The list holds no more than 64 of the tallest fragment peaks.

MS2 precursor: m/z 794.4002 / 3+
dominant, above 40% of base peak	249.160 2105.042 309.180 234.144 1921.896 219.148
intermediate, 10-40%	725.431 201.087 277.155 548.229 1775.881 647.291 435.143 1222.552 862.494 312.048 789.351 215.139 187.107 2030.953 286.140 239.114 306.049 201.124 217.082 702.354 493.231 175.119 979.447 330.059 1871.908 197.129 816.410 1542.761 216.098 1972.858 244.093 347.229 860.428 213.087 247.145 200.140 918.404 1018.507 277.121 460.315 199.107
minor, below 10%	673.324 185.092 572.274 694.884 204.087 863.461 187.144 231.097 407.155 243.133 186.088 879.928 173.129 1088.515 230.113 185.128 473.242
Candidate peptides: {"LYSEIGHEEFSNIHHQLISK": "fairly high, 90%"}
Modified residues: none
Share of listed intensity explained: 35%
Bonds covered: 8 of 19
Taxon: Mus musculus
Neutral mass: 2380.179 Da
Annotation:
234.14  y2
249.16  a2
277.16  b2
347.23  y3
460.32  y4
493.23  b4
702.35  y18^3+
725.43  y6
862.49  y7
879.93  y15-17^2+
1775.88  y15
1921.90  b16
2105.04  y18

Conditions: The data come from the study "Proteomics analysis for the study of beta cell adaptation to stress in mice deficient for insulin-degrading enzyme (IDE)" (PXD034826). Organism of origin: Mus musculus. Sample details: strain: NOD; material: pancreatic islets. Digestion: trypsin. Measurements were performed with timsTOF as the instrument. Fragment m/z values are singly charged equivalents where a charge could be assigned, and as recorded otherwise.